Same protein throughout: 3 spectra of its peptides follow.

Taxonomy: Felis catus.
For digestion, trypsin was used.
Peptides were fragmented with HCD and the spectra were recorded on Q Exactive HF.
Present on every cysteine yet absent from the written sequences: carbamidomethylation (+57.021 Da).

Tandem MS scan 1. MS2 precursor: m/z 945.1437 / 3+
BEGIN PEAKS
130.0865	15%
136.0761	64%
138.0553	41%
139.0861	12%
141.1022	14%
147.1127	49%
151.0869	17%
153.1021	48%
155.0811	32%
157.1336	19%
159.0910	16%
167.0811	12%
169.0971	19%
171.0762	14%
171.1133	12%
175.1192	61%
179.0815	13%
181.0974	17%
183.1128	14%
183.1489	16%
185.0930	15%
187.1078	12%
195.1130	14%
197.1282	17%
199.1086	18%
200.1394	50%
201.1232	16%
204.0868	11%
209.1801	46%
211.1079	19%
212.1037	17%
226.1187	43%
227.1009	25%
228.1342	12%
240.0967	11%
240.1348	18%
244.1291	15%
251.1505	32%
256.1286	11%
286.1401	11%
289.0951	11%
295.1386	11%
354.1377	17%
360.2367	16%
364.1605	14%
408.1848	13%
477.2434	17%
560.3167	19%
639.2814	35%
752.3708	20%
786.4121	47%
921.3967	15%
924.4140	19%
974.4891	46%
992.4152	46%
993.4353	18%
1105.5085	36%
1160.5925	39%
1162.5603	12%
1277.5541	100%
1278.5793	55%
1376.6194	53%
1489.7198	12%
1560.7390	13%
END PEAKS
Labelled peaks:
147.11 → y1
560.32 → y4
786.41 → y6
974.49 → y8
1160.59 → y10
240.10 → b3
354.14 → b4
992.42 → b10
1105.51 → b11
1277.55 → b13
639.28 → b13²⁺
1376.62 → b14
1489.72 → b15
1560.74 → b16
130.09 → y1-NH3
212.10 → a3
286.14 → internal IGD
364.16 → internal PEH
477.24 → internal PEHL
136.08 → imm(Y)
Rank 1: (-17.03)-QGANPGFHEAIGDVLALSVSTPEHLYK (confident, 99%)

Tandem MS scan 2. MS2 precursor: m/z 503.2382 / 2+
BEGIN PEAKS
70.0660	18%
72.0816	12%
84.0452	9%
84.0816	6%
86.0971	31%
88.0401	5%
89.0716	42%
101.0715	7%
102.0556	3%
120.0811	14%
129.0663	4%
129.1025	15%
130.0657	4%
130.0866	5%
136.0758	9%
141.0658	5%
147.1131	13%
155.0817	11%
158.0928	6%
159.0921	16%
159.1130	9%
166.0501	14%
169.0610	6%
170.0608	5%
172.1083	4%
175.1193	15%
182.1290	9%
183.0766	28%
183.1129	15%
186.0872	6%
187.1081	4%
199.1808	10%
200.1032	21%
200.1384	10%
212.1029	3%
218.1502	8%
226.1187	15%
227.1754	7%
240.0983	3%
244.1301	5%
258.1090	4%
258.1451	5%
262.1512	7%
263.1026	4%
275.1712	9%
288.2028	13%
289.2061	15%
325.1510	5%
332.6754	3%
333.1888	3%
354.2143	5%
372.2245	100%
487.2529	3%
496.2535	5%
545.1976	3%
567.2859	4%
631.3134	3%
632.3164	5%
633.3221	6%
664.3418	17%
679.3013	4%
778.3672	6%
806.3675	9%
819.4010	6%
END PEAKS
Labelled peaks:
147.11 → y1
218.15 → y2
275.17 → y3
372.22 → y4
487.25 → y5
244.13 → y5²⁺
806.37 → y8
200.10 → b2
129.10 → y1-H2O
130.09 → y1-NH3
200.14 → y2-H2O
258.15 → y3-NH3
354.21 → y4-H2O
183.08 → b2-NH3
240.10 → b3-NH3
172.11 → a2
226.12 → internal PGA
70.07 → imm(P)
84.05 → imm(Q-NH3)
84.08 → imm(K-NH3)
88.04 → imm(D)
101.07 → imm(Q)
120.08 → imm(F)
Rank 1: AQGDFDPGAK (confident, 99%)

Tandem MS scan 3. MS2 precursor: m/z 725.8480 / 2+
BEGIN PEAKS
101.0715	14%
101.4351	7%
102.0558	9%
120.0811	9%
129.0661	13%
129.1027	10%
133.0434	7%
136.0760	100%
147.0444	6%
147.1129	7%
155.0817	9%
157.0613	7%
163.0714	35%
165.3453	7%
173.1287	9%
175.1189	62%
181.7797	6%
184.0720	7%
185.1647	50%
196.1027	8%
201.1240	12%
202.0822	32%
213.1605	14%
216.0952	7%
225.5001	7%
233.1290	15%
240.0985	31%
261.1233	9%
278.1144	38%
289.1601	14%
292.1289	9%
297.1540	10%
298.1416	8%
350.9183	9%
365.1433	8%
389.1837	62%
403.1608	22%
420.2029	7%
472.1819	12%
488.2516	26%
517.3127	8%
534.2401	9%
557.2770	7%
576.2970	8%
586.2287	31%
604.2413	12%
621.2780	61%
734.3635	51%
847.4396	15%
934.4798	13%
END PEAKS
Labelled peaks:
175.12 → y1
289.16 → y2
420.20 → y3
534.24 → y4
621.28 → y5
734.36 → y6
847.44 → y7
934.48 → y8
240.10 → b2
403.16 → b3
604.24 → b5
586.23 → b5-H2O
173.13 → internal SL-CO
184.07 → internal NS-H2O
201.12 → internal SL
202.08 → internal NS
278.11 → internal YN
292.13 → internal QY
365.14 → internal YNS
101.07 → imm(Q)
136.08 → imm(Y)
Rank 1: (-17.03)-QQYNSLLSNMNR (confident, 99%)

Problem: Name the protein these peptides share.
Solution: Angiotensin-converting enzyme (ACE, A0ABI7Z7Y4).

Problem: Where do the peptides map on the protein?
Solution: QQYNSLLSNMNR (147-158), QGANPGFHEAIGDVLALSVSTPEHLYK (420-446), AQGDFDPGAK (1117-1126).

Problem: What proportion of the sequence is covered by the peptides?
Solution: 49 of the 1316 residues, or 4%.